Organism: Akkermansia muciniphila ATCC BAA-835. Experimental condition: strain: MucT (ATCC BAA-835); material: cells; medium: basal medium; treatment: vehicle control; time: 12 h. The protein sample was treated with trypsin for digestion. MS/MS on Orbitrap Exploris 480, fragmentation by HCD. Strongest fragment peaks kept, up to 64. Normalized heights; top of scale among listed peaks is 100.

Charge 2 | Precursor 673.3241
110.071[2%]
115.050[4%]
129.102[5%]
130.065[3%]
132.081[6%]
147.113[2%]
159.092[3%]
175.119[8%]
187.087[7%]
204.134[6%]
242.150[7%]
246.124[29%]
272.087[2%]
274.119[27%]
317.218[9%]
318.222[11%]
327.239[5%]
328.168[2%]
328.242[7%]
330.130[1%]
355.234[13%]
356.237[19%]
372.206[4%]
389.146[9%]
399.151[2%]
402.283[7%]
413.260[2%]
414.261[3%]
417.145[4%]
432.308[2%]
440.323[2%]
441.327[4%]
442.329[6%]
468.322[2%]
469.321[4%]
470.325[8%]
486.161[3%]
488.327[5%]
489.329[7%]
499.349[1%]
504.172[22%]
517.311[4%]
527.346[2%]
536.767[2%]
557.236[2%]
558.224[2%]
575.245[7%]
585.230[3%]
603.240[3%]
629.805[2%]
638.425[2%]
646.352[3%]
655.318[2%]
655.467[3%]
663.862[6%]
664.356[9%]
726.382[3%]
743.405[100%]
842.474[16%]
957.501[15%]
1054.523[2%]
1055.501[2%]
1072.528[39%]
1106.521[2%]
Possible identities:
- SWDDVPEDVKR 99%
Calculated mass: 1344.6310 Da | Bond coverage: 9 of 10 | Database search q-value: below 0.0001 | Neutral mass: 1344.634 Da
Peak identities: 159.09 = immonium W, 175.12 = y1, 246.12 = a2, 274.12 = b2, 330.13 = int(DDV), 372.21 = y6^2+, 389.15 = b3, 402.28 = y3, 486.16 = b4-H2O, 504.17 = b4, 517.31 = y4, 536.77 = y9^2+, 575.25 = a5, 585.23 = b5-H2O, 603.24 = b5, 629.81 = y10^2+, 646.35 = y5, 726.38 = y6-NH3, 743.41 = y6, 842.47 = y7, 957.50 = y8, 1054.52 = y9-H2O, 1055.50 = y9-NH3, 1072.53 = y9